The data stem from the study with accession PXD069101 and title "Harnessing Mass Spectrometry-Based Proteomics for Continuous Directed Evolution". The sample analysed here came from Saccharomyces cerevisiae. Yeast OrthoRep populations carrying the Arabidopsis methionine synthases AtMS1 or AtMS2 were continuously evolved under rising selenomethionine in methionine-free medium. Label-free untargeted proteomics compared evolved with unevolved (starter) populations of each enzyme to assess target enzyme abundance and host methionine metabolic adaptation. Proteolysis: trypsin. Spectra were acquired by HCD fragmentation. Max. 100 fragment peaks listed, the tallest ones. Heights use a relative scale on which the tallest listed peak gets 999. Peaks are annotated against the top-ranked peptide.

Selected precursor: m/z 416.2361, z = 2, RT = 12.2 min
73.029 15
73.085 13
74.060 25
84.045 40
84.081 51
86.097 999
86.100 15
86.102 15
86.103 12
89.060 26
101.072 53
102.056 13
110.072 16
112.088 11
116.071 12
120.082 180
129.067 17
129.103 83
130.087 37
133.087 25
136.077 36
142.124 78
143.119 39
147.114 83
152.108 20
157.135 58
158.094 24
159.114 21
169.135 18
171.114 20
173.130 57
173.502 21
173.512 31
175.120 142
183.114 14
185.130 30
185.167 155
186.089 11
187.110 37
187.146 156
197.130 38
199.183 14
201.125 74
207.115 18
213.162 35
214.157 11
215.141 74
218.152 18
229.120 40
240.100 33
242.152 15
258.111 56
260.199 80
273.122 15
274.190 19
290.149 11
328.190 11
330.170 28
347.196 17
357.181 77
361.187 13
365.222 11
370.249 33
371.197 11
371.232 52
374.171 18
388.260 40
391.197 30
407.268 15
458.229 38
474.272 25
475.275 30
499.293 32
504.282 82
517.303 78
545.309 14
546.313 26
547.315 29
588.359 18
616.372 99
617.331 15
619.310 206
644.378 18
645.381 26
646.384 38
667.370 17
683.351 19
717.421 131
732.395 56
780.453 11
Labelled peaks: 74.06 is immonium T; 86.10 is immonium L/I; 112.09 is immonium R-NH3; 158.09 is y1-NH3; 175.12 is y1; 185.17 is a2; 213.16 is b2; 273.12 is y2-NH3; 290.15 is y2; 328.19 is b3; 330.17 is DIT internal; 374.17 is y3-NH3; 391.20 is y3; 504.28 is y4; 619.31 is y5; 732.40 is y6
Top hit: VLDITDR (secure)
Mods: none | Bond coverage: 6 of 6 | Protein match: Benzil reductase ((S)-benzoin forming) IRC24 (IRC24, P40580) | Residues: 57-63 | Organism: Saccharomyces cerevisiae | Order not shown by the fragments: none